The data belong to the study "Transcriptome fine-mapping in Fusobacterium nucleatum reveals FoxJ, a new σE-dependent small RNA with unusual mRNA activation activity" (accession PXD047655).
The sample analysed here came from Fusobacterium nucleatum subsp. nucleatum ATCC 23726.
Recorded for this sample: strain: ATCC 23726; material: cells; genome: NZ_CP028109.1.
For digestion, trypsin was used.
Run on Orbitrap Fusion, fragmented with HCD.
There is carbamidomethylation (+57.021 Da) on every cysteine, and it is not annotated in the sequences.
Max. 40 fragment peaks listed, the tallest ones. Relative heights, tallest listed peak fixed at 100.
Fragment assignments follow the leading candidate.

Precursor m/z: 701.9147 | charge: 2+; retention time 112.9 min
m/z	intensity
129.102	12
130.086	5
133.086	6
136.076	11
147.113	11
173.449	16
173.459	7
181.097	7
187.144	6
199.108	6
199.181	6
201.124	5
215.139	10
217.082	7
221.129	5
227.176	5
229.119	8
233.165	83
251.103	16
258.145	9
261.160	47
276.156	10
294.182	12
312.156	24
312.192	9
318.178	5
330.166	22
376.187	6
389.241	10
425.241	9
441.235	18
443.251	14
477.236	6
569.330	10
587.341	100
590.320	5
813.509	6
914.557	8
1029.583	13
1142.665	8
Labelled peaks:
mz,ion
129.102,y1-H2O
130.086,y1-NH3
147.113,y1
181.097,internal-PT-H2O
187.144,internal-TL-CO
199.108,internal-PT
199.181,internal-LI-CO
201.124,internal-ID-CO
215.139,internal-TL
217.082,internal-DT
227.176,internal-LI
229.119,internal-ID
233.165,a2
258.145,y2-H2O
261.160,b2
276.156,y2
294.182,internal-IPT-H2O
312.156,internal-IDT-H2O
312.192,internal-IPT
330.166,internal-IDT
376.187,internal-FID
389.241,y3
441.235,internal-PTIE
443.251,internal-IDTL
477.236,internal-FIDT
569.330,y5-H2O
587.341,y5
590.320,b5
813.509,y7
914.557,y8
1029.583,y9
1142.665,y10
Candidates:
1. IFIDTLIPTIEK 99%
Mods: none
Theoretical neutral mass: 1401.8119 Da
Bonds covered: 8 of 11
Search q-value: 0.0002
Neutral mass: 1401.815 Da
Order not fixed by the main ion series: I1-F2, P8-T9